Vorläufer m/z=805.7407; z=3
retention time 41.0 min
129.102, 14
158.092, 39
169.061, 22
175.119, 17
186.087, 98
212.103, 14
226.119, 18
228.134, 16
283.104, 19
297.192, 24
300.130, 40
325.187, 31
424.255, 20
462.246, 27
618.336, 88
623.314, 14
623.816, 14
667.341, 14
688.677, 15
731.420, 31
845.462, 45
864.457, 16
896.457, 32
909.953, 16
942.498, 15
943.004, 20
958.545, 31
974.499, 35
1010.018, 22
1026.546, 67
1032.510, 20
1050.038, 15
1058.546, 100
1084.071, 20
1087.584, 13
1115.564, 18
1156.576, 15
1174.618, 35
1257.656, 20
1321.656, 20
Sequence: NANPAGVVQDKM[Oxidation]SELNIGVTWR - 99%
Mods: oxidation on M12
Theoretical neutral mass: 2414.2012 Da
Intensity explained: 85%
Bonds covered: 14 of 21
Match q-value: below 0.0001
Neutral mass: 2414.200 Da
Order taken from the database: N1-A2, G6-V7, V8-K11, G18-V19, T20-W21
Peak labels:
ion	m/z
y1	175.119
y3	462.246
y5	618.336
y6	731.420
y7	845.462
y8	958.545
y9	1087.584
y10	1174.618
y11	1321.656
y15++	896.457
y17++	974.499
y18++	1010.018
y19++	1058.546
y20++	1115.564
b2	186.087
b3	300.130
y11-CH4SO	1257.656
y15-CH4SO++	864.457
y17-CH4SO++	942.498
y19-CH4SO++	1026.546
y19-NH3++	1050.038
b2-NH3	169.061
b3-NH3	283.104
a2	158.092
NP internal	212.103
PAG internal	226.119
VQ internal	228.134
PAGV internal	325.187
PAGVV internal	424.255
y17-CH4SO++ iso1	943.004

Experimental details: Organism: Prevotella intermedia ATCC 25611 = DSM 20706. Proteins were cut into peptides with trypsin. Tandem mass spectra were obtained on Orbitrap Fusion Lumos.